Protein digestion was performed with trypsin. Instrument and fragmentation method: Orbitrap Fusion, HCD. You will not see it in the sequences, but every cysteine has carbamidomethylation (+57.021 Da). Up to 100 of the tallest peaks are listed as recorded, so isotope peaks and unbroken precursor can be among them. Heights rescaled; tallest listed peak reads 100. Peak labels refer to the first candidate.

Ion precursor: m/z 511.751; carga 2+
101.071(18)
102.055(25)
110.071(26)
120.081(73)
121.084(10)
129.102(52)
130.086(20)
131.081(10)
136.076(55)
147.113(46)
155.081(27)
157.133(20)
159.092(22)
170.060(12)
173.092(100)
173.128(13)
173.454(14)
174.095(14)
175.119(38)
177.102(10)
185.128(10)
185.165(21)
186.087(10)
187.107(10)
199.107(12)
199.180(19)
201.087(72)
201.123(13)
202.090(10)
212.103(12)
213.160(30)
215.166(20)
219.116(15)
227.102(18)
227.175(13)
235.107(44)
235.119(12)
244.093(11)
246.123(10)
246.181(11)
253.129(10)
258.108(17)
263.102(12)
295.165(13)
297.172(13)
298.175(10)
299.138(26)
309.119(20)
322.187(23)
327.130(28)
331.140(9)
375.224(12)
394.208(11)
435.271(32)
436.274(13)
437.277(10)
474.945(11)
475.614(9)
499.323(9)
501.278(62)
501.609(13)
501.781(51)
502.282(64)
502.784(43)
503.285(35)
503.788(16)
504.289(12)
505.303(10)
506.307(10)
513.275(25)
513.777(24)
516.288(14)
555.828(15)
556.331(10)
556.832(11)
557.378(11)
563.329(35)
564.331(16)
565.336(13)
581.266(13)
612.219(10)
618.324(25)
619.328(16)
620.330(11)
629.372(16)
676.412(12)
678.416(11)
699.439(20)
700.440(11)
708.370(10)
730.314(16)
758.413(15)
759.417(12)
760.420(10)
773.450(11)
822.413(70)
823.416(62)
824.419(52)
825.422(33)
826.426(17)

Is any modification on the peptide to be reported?
Modifications to report: none.

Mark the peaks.
a2 173.092
F immonium 120.081
b2 201.087
y7 822.413
y7 M+1 823.416
y1-H2O 129.102
y7 M+2 824.419
y1 147.113
y7 M+3 825.422
E immonium 102.055
y5 618.324
W immonium 159.092
y1-NH3 130.086
b3 258.108
y5 M+1 619.328
a2 M+1 174.095
y3 375.224
y2 246.181
y5 M+2 620.330
b2 M+1 202.090
F immonium M+1 121.084

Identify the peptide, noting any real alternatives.
  AEGFGWEVK | 99%

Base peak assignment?
The m/z 173.092 peak is a2, meaning the first 2 residues (AE), charge 1+, minus CO.

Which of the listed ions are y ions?
y1, y2, y3, y5 and y7.

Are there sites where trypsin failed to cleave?
There are none.